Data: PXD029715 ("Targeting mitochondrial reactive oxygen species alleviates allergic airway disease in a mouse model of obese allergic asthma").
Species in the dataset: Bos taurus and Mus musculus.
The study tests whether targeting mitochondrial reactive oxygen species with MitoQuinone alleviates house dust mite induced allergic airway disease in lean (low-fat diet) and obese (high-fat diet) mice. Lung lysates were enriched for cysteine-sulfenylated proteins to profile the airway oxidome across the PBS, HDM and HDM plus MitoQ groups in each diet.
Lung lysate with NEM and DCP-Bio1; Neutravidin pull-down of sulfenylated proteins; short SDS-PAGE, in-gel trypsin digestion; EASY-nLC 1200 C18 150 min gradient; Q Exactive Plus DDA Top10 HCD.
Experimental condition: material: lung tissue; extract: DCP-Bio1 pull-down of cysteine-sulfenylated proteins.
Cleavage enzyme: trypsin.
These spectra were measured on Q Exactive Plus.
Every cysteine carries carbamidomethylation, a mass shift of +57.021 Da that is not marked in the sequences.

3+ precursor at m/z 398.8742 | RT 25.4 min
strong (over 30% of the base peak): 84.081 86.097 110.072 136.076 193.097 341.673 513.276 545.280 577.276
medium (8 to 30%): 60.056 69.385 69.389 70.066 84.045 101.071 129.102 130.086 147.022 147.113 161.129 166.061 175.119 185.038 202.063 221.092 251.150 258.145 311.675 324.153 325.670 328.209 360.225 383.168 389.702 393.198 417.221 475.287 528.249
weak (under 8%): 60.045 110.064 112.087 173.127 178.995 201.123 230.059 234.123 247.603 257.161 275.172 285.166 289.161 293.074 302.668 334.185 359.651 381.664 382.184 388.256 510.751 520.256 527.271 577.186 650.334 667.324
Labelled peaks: y1 +R at 175.119, y2 +N at 289.161, y3 +Q at 417.221, y4 +Q at 545.280, y5(2+) +H at 341.673, b2 +RQ at 285.166, b4 +DL at 513.276, b5 +H at 650.334, b5(2+) at 325.670, b6(2+) +Q at 389.702, b8(2+) +QN at 510.751, y4-H2O at 527.271, y4-NH3 at 528.249, b3-H2O at 382.184, b3-NH3 at 383.168, p-NH3(3+) at 393.198, Q-NH3 immonium at 84.045, L/I immonium at 86.097, Q immonium at 101.071, H immonium at 110.072, R-NH3 immonium at 112.087
Potential peptides:
1) RQDLHQQNR [99%]
Elemental formula: C47H79N21O16
Theoretical neutral mass: 1193.6014 Da
Precursor mass error: -0.5 ppm
Bonds covered: 6 of 8
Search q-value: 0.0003
Neutral mass: 1193.601 Da